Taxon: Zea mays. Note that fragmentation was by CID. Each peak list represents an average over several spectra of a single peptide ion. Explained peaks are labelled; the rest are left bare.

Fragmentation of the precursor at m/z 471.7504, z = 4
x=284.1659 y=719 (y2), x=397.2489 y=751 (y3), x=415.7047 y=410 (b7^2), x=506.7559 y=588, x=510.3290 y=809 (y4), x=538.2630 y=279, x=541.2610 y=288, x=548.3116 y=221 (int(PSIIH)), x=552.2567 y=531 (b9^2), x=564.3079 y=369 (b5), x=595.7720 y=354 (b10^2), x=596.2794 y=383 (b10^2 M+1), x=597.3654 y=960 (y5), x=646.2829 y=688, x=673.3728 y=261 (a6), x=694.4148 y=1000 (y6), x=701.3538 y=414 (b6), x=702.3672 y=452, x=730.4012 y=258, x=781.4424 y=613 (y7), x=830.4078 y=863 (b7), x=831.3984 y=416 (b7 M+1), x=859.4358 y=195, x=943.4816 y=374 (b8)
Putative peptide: ALEHLHEIC(cam)SPSIIHK, 0.99
Molecular formula: C83H134N24O24S | Theoretical neutral mass: 1882.9724 Da | Order not fixed by the main ion series: A1-L5, H15-K16